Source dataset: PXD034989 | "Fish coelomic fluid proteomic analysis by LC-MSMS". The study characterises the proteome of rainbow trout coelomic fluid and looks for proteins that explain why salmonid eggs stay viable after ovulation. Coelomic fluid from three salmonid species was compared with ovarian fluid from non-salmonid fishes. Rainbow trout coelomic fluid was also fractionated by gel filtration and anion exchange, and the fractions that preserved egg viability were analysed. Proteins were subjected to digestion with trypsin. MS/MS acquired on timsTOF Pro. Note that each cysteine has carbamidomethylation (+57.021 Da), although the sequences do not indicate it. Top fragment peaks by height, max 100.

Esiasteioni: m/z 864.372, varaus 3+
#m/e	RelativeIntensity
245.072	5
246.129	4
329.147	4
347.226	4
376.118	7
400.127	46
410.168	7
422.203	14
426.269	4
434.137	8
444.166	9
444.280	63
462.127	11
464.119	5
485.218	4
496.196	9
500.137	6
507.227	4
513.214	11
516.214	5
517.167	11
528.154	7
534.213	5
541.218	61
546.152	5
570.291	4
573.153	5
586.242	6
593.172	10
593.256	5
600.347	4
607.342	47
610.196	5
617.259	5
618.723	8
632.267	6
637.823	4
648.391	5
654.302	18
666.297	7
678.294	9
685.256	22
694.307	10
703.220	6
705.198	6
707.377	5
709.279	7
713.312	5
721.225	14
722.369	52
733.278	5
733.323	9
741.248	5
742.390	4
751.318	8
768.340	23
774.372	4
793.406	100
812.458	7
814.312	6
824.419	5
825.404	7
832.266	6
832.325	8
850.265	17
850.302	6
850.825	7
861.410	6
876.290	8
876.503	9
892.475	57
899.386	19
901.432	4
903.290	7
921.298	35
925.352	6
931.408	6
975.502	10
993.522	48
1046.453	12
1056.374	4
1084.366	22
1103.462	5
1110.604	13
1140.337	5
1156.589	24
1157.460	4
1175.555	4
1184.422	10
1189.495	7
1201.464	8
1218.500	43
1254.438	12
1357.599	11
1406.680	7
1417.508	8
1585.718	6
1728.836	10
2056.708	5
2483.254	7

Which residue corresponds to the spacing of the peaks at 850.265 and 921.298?
The two peaks differ by 71.033; this matches alanine (A), residue mass 71.037.

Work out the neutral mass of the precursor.
Computed: 2590.094 Da. Method: (m/z − 1.00728) × 3.

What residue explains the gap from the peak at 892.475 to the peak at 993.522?
The spacing comes out at 101.047. That corresponds to threonine (T), residue mass 101.048.

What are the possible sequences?
GCDEMQEAYTSYYTVADYPVTK
Confidence in the match: confident, 99%
Not ruled out: none

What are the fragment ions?
793.41 is y7, 444.28 is y4, 892.48 is y8, 722.37 is y6, 993.52 is y9, 607.34 is y5, 921.30 is b8, 1156.59 is y10, 1084.37 is b9, 850.27 is b7, 721.23 is b6, 1254.44 is b11-18, 462.13 is b4, 975.50 is y9-18, 593.17 is b5, 1417.51 is b12-18, 903.29 is b8-18, 1406.68 is y12, 376.12 is int(DEM), 703.22 is b6-18, 426.27 is y4-18, 347.23 is y3, 329.15 is int(QEA), 1056.37 is a9